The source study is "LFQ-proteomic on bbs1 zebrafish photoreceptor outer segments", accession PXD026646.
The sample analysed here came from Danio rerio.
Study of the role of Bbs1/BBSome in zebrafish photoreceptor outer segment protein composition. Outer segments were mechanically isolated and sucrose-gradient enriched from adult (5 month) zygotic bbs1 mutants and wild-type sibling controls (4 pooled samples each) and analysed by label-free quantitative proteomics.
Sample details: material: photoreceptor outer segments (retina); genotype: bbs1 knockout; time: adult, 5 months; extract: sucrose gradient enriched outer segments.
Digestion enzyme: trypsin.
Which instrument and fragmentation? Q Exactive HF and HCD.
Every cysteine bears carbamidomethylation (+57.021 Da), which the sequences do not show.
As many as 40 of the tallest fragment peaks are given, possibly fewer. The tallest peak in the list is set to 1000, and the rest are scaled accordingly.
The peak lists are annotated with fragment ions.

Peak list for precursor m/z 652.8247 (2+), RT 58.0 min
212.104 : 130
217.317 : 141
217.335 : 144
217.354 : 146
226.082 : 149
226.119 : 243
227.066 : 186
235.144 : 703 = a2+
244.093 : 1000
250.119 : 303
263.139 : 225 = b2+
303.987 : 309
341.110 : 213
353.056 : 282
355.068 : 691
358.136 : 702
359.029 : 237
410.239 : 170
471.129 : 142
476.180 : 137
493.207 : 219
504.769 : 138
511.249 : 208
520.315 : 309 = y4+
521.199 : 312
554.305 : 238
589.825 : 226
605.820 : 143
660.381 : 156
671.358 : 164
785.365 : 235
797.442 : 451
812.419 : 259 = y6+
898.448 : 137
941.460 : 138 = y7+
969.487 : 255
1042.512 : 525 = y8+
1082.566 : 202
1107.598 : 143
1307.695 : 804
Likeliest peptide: YVTEYEPYLK
Reliability: high
Chemical formula: C63H89N11O19 | Calculated monoisotopic mass: 1303.6336 Da | Matched intensity: 19% | Bond coverage: 4 of 9 | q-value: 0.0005 | Protein match: Si:dkey-19f23.3 (tm6sf2b, A1L2E0) | Organism: Danio rerio | Observed mass: 1303.635 Da | Order taken from the database: Y1-V2, Y5-E6, P7-K10